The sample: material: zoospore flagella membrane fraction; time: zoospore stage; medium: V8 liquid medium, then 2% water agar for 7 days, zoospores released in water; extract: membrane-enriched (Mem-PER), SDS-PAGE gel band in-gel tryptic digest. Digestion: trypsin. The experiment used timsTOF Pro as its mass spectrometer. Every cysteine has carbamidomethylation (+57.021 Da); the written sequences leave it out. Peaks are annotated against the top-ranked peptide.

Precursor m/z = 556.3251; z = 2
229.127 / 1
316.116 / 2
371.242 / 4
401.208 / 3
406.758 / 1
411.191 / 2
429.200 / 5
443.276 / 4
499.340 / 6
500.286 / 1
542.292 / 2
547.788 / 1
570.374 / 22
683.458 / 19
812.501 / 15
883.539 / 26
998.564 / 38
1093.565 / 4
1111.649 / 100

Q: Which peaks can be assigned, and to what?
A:
371.242 y3 +PVR
499.340 y4 +K
570.374 y5 +A
683.458 y6 +I
812.501 y7 +E
406.758 y7++
883.539 y8 +A
998.564 y9 +D
429.200 b4
411.191 b4-H2O
401.208 a4
1111.649 p
316.116 int. DAE

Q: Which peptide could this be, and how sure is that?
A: IDAEIAKPVR 0.99

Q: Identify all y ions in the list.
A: y3, y4, y5, y6, y7, y8 and y9.

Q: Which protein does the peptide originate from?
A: Uncharacterized protein (L917_17043, W2KEU9), residues 2273 to 2282; it is shared, with other genes numbering 3.